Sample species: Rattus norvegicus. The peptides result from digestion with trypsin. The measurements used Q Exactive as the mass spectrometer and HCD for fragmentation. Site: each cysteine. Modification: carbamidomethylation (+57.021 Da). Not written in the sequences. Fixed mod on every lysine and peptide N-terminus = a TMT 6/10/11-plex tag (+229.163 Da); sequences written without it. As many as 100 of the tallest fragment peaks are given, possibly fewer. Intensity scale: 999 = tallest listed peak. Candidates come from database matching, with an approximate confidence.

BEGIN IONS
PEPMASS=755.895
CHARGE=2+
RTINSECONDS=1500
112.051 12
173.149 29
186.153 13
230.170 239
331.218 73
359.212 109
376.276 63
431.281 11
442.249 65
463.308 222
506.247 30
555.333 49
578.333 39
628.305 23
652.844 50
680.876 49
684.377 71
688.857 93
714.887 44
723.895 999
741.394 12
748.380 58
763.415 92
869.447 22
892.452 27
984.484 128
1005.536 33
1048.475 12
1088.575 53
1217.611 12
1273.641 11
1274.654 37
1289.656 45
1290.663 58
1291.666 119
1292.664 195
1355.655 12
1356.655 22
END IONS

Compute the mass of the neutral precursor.
The calculation (m/z − 1.00728) × 2 returns 1509.775 Da.

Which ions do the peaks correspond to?
y1 +K = 376.276, y2 +S = 463.308, y3 +D = 578.333, y5 +GQ = 763.415, y6 +E = 892.452, y7 +L = 1005.536, b1 +E = 359.212, b2 +M(ox) = 506.247, b4 +LE = 748.380, b7 +GQD = 1048.475, y8-64 = 1088.575, b2-64 = 442.249, b3-64 = 555.333, b4-64 = 684.377, b5-64 = 741.394, b7-64 = 984.484, a1 = 331.218, parent-64^2 = 723.895, cleaved tag = 230.170

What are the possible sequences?
- EM(ox)LEGQDSK | 0.99